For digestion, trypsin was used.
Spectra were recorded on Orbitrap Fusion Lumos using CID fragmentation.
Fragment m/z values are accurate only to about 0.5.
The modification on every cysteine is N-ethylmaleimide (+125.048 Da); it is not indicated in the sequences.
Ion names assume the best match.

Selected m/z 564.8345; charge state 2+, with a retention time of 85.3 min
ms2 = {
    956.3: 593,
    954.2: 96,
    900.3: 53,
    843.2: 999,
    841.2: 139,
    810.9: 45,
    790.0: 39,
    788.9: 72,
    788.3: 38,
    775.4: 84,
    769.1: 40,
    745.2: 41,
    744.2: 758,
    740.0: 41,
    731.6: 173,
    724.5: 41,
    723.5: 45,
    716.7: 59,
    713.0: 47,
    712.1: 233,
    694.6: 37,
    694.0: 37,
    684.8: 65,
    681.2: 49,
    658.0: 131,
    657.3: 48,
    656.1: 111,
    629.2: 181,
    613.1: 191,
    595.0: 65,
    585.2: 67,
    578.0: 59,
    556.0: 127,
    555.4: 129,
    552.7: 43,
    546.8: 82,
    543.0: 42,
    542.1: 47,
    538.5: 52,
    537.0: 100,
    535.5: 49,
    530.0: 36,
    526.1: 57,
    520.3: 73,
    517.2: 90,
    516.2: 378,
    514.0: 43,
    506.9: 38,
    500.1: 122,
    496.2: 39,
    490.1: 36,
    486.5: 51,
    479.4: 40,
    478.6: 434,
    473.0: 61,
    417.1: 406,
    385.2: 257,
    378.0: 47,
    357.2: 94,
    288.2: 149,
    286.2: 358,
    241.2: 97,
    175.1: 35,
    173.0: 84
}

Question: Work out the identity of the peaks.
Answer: 288.2: y2, 417.1: y3, 516.2: y4, 629.2: y5, 744.2: y6, 843.2: y7, 956.3: y8, 478.6: y8²⁺, 173.0: b2, 286.2: b3, 385.2: b4, 500.1: b5, 613.1: b6, 712.1: b7, 841.2: b8, 954.2: b9, 595.0: b6-H2O, 357.2: a4, 555.4: prec-H2O²⁺, 517.2: y4 13C, 713.0: b7 13C, 745.2: y6 13C

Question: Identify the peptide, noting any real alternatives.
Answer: TAIVDLVELR 99%

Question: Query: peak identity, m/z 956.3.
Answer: You are looking at y8 at m/z 956.3, which corresponds to the last 8 residues (IVDLVELR), charge 1+.

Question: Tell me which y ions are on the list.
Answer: y2, y3, y4, y5, y6, y7 and y8.

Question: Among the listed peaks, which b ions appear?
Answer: b2, b3, b4, b5, b6, b7, b8 and b9.